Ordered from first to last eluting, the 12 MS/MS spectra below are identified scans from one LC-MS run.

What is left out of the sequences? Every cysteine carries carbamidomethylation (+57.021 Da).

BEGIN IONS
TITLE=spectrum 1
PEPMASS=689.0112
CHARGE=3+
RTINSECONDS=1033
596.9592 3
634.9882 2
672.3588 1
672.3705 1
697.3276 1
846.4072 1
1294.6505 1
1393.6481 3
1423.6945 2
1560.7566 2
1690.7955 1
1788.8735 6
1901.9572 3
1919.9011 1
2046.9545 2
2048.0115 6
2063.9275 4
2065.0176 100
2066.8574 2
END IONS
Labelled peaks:
  672.3705 y6
  1294.6505 y12
  1423.6945 y13 +E
  1560.7566 y14 +H
  1788.8735 y16 +VE
  596.9592 y16^3+
  1901.9572 y17 +I
  1393.6481 b12
  697.3276 b12^2+
  846.4072 b15^2+ +PNS
  2065.0176 precursor
Suggested sequence: YIVEHEKGGENHPNSQVK
Chance of being right: 0.90
Other candidates: none
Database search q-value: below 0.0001; Source protein: Gfo/Idh/MocA family oxidoreductase (D1632_08420, A0A3M7LC60); Protein positions: 277-294; Species: Chryseobacterium nematophagum

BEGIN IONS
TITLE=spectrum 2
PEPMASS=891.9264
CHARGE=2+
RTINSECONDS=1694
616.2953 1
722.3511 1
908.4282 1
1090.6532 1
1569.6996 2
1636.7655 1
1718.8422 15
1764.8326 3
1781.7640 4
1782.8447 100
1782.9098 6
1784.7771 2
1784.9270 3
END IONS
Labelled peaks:
  722.3511 y6
  908.4282 y7 +W
  616.2953 b6
  1636.7655 b14
  1782.8447 precursor
Suggested sequence: AAKDETMKWDM(+15.99)ELAK
Chance of being right: 0.90
Other candidates: none
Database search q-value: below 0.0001

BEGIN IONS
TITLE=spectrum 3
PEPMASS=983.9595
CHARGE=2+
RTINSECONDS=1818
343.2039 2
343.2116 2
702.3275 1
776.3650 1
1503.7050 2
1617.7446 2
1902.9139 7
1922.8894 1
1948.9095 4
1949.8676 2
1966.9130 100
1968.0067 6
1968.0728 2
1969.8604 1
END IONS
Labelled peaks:
  343.2116 y3 +PAR
  776.3650 y7
  1503.7050 y13
  1617.7446 y14 +N
  702.3275 b6
  1966.9130 precursor
Suggested sequence: TFTNHTM(+15.99)TLQGNFDPAR
Chance of being right: 0.90
Other candidates: none
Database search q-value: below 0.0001; Source protein: Uroporphyrinogen decarboxylase (hemE, A0A3M7LEF6); Protein positions: 272-288; Species: Chryseobacterium nematophagum

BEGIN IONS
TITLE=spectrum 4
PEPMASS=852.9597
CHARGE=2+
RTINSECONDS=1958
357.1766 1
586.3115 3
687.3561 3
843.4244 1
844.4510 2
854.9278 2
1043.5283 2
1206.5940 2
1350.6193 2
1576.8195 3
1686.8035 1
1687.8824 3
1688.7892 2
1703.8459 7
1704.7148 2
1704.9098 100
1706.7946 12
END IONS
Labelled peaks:
  586.3115 y4
  687.3561 y5 +T
  1043.5283 y8 +ENL
  1206.5940 y9 +Y
  1576.8195 y12 +KEI
  844.4510 precursor-NH3^2+
  1704.9098 precursor
Suggested sequence: KKEIYENLTPWQR
Chance of being right: 0.90
Other candidates: none
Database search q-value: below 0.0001; Source protein: Acetyl-coenzyme A carboxylase carboxyl transferase subunit alpha (accA, A0A3M7L618); Protein positions: 46-58; Species: Chryseobacterium nematophagum

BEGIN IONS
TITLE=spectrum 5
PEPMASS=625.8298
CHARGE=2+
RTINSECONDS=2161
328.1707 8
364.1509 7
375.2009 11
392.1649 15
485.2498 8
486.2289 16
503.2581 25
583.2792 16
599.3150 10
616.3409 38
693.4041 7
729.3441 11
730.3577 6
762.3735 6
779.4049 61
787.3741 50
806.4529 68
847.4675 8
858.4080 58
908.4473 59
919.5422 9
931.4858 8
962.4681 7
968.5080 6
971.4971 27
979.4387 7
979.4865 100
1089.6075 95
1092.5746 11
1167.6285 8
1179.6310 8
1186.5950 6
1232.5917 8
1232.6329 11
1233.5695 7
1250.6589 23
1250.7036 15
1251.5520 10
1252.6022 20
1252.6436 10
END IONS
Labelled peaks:
  375.2009 y4
  503.2581 y5 +Q
  616.3409 y6 +L
  779.4049 y7 +Y
  908.4473 y8 +E
  979.4865 y9 +A
  1092.5746 y10 +I
  486.2289 y5-NH3
  599.3150 y6-NH3
  762.3735 y7-NH3
  962.4681 y9-NH3
  364.1509 internal AEY
Suggested sequence: ASIAEYLQNGGK
Chance of being right: 0.99
Other candidates: none
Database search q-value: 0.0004; Source protein: NifU family protein (D1631_16100, A0A3M7L5M2); Protein positions: 180-191; Species: Chryseobacterium nematophagum
Likely co-fragmented peptide: M(+15.99)MIAGFSAYSR (2+, m/z 625.29): b3 392.1649, y6 730.3577, y7 787.3741, y8 858.4080, y9 971.4971

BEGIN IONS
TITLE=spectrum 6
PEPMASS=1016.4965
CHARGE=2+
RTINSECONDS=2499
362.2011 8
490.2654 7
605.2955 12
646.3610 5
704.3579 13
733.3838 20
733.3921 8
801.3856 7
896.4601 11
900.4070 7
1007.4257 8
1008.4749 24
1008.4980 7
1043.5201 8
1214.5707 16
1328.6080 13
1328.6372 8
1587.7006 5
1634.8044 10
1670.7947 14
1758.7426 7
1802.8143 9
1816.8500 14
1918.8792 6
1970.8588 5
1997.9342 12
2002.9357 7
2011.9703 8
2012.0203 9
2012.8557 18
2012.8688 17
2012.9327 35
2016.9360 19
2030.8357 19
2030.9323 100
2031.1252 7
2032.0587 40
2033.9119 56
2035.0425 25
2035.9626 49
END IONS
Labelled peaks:
  646.3610 y6
  733.3838 y7 +S
  896.4601 y8 +Y
  1043.5201 y9 +F
  1214.5707 y11 +GN
  1328.6372 y12 +N
  1918.8792 y17
  362.2011 b3 +ITF
  490.2654 b4 +Q
  605.2955 b5 +D
  704.3579 b6 +V
  1670.7947 b15
  900.4070 y16-H2O^2+
  801.3856 b7-NH3
Suggested sequence: ITFQDVNGNFYSGNINTK
Chance of being right: 0.99
Other candidates: none
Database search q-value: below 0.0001; Source protein: Uncharacterized protein (D1631_16505, A0A3M7TJF5); Protein positions: 88-105; Species: Chryseobacterium nematophagum

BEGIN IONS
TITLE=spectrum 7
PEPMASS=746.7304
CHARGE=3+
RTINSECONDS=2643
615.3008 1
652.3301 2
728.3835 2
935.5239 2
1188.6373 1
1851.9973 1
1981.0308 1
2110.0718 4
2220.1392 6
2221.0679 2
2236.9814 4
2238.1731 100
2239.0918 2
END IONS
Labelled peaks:
  652.3301 y5
  935.5239 y8 +GLI
  1851.9973 y16
  1981.0308 y17 +E
  2110.0718 y18 +E
  615.3008 b5
  728.3835 b6 +I
  1188.6373 b10
  2238.1731 precursor
Suggested sequence: KEEVEIFNKADGLIFQTEK
Chance of being right: 0.90
Other candidates: none
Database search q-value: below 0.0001; Source protein: Chaperone protein DnaK (dnaK, A0A3M7LBM4); Protein positions: 524-542; Species: Chryseobacterium nematophagum

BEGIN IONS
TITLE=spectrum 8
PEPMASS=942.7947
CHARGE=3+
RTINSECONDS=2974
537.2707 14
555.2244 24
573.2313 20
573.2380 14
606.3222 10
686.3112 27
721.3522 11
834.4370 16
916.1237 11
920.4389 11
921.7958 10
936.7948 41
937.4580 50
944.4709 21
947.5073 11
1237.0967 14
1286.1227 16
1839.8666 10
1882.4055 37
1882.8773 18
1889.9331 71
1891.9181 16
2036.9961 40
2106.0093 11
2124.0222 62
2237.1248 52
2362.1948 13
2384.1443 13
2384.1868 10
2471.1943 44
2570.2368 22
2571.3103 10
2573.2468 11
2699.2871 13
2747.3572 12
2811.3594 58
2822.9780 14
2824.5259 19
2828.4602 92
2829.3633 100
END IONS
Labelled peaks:
  606.3222 y5
  721.3522 y6 +D
  834.4370 y7 +I
  947.5073 y8 +I
  1889.9331 y16
  2036.9961 y17 +F
  2124.0222 y18 +S
  2237.1248 y19 +L
  2384.1443 y20 +M(+15.99)
  2471.1943 y21 +S
  2570.2368 y22 +V
  937.4580 b8
  2106.0093 b18
  573.2313 b5-NH3
  686.3112 b6-NH3
  936.7948 precursor-H2O^3+
Suggested sequence: QQVSM(+15.99)LSFPELSENCIIIDSESKR
Chance of being right: 0.90
Other candidates: none
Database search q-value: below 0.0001

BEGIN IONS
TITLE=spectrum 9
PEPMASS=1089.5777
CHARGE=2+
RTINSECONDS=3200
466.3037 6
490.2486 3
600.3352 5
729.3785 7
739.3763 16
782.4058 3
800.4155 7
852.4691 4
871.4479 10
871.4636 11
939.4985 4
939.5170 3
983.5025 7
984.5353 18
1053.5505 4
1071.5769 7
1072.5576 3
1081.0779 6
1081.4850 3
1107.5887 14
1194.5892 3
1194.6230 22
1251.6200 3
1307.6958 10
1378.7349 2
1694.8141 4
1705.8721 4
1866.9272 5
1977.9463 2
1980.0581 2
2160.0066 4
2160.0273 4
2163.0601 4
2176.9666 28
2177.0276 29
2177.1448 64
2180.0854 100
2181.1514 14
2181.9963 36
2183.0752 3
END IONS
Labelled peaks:
  739.3763 y7
  852.4691 y8 +I
  939.4985 y9 +S
  1107.5887 y11 +PA
  1194.6230 y12 +S
  1307.6958 y13 +I
  1378.7349 y14 +A
  1866.9272 y20
  983.5025 y21^2+ +V
  600.3352 b7
  729.3785 b8 +E
  800.4155 b9 +A
  871.4479 b10 +A
  984.5353 b11 +I
  1071.5769 b12 +S
  782.4058 b9-H2O
  1053.5505 b12-H2O
Suggested sequence: VIVSGGSEAAISPASIGGFSIMK
Chance of being right: 0.99
Other candidates: none
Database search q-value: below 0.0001; Source protein: 3-oxoacyl-[acyl-carrier-protein] synthase 2 (fabF, A0A3M7TBL0); Protein positions: 184-206; Species: Chryseobacterium nematophagum

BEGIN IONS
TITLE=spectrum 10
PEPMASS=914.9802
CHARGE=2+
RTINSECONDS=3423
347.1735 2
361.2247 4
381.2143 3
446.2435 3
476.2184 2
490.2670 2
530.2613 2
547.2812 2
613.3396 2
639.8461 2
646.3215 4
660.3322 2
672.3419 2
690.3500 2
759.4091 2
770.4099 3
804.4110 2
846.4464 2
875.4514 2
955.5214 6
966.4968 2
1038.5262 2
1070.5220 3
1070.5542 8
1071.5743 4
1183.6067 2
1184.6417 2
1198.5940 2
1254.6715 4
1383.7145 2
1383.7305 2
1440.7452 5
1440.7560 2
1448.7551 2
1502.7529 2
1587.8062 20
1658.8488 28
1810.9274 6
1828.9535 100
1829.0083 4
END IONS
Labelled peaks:
  381.2143 y3 +YAK
  770.4099 y6 +FEI
  955.5214 y8 +GK
  1070.5542 y9 +D
  1254.6715 y11 +AL
  1383.7145 y12 +E
  1440.7452 y13 +G
  1587.8062 y14 +F
  1658.8488 y15 +A
  446.2435 b5
  646.3215 b7 +EA
  759.4091 b8 +L
  1448.7551 b14
  1828.9535 precursor
Suggested sequence: AVAFGEALDGKFEIYAK
Chance of being right: 0.99
Other candidates: none
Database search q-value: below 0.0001; Source protein: Serine hydroxymethyltransferase (glyA, A0A3M7TFI4); Protein positions: 276-292; Species: Chryseobacterium nematophagum

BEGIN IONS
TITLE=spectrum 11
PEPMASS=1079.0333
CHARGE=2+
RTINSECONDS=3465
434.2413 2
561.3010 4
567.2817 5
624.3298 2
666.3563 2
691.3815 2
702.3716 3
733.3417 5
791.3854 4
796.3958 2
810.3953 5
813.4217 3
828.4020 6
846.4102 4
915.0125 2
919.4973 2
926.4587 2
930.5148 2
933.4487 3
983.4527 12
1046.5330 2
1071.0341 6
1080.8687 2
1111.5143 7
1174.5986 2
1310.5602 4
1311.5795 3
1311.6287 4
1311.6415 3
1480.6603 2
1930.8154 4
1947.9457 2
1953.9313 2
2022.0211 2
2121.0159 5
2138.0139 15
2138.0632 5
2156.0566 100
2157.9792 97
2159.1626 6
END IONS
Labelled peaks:
  567.2817 y5
  666.3563 y6 +V
  983.4527 y9 +GME
  1111.5143 y10 +Q
  1311.6287 y12 +SL
  733.3417 b7
  846.4102 b8 +L
  933.4487 b9 +S
  1046.5330 b10 +L
  1174.5986 b11 +Q
  828.4020 b8-H2O
Suggested sequence: TTVTDNTLSLQGMEVSMTTK
Chance of being right: 0.90
Other candidates: none
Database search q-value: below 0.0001

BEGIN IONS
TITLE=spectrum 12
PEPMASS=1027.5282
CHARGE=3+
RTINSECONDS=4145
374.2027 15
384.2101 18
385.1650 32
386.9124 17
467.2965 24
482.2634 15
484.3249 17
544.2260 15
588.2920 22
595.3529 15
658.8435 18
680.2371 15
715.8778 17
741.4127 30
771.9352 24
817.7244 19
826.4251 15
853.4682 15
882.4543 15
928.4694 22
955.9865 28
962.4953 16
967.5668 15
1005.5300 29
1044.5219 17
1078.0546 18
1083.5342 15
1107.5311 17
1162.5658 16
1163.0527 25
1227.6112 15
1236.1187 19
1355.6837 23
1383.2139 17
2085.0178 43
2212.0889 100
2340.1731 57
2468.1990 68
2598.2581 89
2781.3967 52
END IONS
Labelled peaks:
  967.5668 y8
  658.8435 y11^2+ +SFD
  1078.0546 y19^2+
  2212.0889 y20 +G
  2340.1731 y21 +Q
  2468.1990 y22 +Q
  1355.6837 y24^2+ +LE
  2781.3967 y25 +A
  484.3249 b5
  741.4127 b7 +EQ
  595.3529 b6-H2O
Suggested sequence: SIVALEQQGASSFFGELSFDIHDLLQTK
Chance of being right: 0.90
Other candidates: none
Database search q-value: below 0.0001; Source protein: DUF853 family protein (D1632_01370, A0A3M7LGJ4); Protein positions: 212-239; Species: Chryseobacterium nematophagum

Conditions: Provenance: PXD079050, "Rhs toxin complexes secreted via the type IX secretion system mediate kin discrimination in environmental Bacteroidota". Derived from Chryseobacterium nematophagum. The study asks how Rhs toxin complexes (RtnA, RtnB, RtnC) of Chryseobacterium nematophagum are secreted and whether secretion depends on the type IX secretion system. Culture supernatant proteins (secretomes) from wild type and a T9SS mutant were compared by label-free proteomics, three replicates each. Sample details: material: culture supernatant (secreted proteins); time: overnight culture; extract: TCA precipitation. Proteins were cut into peptides with trypsin. Instrument: timsTOF HT.